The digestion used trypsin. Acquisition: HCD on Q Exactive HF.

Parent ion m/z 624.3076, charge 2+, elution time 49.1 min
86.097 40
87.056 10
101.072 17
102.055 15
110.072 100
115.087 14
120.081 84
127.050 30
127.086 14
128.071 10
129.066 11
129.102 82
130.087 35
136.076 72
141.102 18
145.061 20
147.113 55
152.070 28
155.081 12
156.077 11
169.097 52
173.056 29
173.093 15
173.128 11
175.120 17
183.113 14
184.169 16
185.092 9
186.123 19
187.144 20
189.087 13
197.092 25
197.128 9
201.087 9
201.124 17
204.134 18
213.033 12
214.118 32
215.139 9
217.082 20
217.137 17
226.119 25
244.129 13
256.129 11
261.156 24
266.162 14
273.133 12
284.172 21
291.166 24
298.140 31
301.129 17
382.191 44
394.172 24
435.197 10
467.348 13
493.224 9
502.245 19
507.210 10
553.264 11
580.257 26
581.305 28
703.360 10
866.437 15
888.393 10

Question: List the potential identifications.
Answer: MLHYVEDVNK
P(correct): 99%
Competing matches: -

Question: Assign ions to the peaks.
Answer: 147.113 = y1, 261.156 = y2, 703.360 = y6, 502.245 = y8²⁺, 382.191 = b3, 888.393 = b7, 129.102 = y1-H2O, 130.087 = y1-NH3, 244.129 = y2-NH3, 217.137 = a2, 507.210 = internal YVED, 86.097 = imm. L/I, 87.056 = imm. N, 102.055 = imm. E, 110.072 = imm. H, 136.076 = imm. Y

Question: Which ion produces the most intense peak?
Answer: What appears at m/z 110.072 is imm. H, namely the immonium ion of histidine.

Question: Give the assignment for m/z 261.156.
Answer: The peak at m/z 261.156 comes from y2, that is, the last 2 residues (NK), charge 1+.

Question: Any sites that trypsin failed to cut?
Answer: None present.

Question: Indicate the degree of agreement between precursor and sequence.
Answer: -0.8 ppm, based on a calculated m/z of 624.3081.